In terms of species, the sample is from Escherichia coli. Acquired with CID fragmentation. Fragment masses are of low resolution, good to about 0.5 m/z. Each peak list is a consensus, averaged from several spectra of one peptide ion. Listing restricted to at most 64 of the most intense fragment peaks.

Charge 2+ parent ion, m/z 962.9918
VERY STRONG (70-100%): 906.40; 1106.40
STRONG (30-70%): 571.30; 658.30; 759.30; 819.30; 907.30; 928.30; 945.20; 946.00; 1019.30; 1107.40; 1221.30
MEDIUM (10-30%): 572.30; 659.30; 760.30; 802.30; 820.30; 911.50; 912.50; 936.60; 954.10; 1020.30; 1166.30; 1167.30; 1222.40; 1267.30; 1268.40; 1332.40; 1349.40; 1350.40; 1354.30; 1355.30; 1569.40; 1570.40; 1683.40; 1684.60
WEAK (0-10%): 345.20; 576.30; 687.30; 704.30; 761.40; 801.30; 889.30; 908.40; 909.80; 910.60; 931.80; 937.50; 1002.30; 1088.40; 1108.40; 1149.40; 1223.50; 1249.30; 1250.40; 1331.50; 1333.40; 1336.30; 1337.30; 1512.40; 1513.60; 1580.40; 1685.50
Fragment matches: 345.20: y3 +VAR | 571.30: y5 +PE | 658.30: y6 +S | 759.30: y7 +T | 1019.30: y9 +LF | 1106.40: y10 +S | 1221.30: y11 +D | 1349.40: y12 +Q | 1512.40: y13 +Y | 1569.40: y14 +G | 1683.40: y15 +N | 576.30: b5 | 704.30: b6 +Q | 819.30: b7 +D | 1166.30: b10 +SLF | 1267.30: b11 +T | 1354.30: b12 +S | 1580.40: b14 +PE | 1088.40: y10-H2O | 1331.50: y12-H2O | 1332.40: y12-NH3 | 687.30: b6-NH3 | 801.30: b7-H2O | 802.30: b7-NH3 | 1149.40: b10-NH3 | 1249.30: b11-H2O | 1250.40: b11-NH3 | 1336.30: b12-H2O | 906.40: y8 or y16^2+ | 1002.30: b9-NH3 or y9-NH3 | 954.10: p-H2O^2+ | 572.30: y5 iso1 | 659.30: y6 iso1 | 760.30: y7 iso1 | 820.30: b7 iso1 | 1020.30: y9 iso1 | 1107.40: y10 iso1 | 1167.30: b10 iso1 | 1222.40: y11 iso1 | 1268.40: b11 iso1 | 1333.40: y12-NH3 iso1 | 1337.30: b12-H2O iso1 | 1350.40: y12 iso1 | 1355.30: b12 iso1 | 1513.60: y13 iso1 | 1570.40: y14 iso1 | 1684.60: y15 iso1
Assignment: LKNGYQDSLFTSPEVAR
Match probability: 99%
Explained intensity: 79%; Cleavages seen: 11 of 16; From protein: Glucose-1-phosphatase (agp, P19926); Protein positions: 265-281; Species: Escherichia coli